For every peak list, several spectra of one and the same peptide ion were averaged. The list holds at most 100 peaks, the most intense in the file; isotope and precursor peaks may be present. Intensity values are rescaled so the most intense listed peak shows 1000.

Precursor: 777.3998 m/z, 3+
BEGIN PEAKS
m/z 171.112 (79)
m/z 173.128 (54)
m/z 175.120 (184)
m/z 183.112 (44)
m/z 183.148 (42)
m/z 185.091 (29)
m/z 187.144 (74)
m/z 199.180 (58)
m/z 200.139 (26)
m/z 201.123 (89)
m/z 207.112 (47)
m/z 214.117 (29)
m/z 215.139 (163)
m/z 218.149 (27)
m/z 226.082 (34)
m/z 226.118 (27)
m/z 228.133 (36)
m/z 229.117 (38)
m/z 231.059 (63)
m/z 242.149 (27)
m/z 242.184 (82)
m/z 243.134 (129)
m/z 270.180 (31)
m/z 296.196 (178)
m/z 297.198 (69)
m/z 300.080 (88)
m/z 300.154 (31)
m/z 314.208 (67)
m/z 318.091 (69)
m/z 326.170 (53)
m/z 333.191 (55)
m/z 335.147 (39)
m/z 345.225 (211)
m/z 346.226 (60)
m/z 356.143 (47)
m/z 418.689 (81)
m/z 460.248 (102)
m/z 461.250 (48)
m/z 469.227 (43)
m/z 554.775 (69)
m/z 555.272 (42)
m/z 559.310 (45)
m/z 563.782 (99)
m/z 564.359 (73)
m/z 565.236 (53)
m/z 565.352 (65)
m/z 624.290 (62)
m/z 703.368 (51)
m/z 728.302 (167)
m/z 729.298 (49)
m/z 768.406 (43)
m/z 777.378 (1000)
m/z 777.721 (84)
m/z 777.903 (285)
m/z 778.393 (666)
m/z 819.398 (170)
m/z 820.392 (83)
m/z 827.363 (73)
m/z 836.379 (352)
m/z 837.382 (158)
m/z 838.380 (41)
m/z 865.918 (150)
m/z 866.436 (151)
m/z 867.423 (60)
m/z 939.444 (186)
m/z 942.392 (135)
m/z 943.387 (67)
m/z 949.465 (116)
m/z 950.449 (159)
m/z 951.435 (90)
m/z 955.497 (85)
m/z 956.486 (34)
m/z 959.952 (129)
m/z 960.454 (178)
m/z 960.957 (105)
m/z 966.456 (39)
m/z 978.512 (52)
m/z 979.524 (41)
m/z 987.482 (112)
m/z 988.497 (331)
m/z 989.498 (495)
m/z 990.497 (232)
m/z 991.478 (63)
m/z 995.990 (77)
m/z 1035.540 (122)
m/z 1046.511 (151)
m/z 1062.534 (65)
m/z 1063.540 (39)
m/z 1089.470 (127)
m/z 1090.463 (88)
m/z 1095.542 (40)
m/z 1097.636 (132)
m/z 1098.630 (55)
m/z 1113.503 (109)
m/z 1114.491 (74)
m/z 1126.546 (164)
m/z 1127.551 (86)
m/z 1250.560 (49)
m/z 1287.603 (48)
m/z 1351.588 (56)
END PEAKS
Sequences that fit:
  GLLKPEEIVTHYMPFEEAAR 0.90
Modified residues: none; Formula: C106H164N26O31S; Calculated mass: 2329.1777 Da; Explained intensity: 13%; Bond coverage: 7 of 19; Protein match: Uncharacterized zinc-type alcohol dehydrogenase-like protein YbdR (ybdR, P77316); Residues the ladder does not order: G1-L2, L3-K4, P5-T10, P14-A19
Identified fragments: 171.112 = b2, 175.120 = y1, 819.398 = y7, 820.392 = y7+i, 950.449 = y8, 951.435 = y16-17(2+), 959.952 = y16(2+), 960.454 = y16(2+)+i, 960.957 = y16(2+)+2i, 1113.503 = y9, 1114.491 = y9+i, 1250.560 = y10

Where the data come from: Sample from Escherichia coli. Fragmentation: HCD.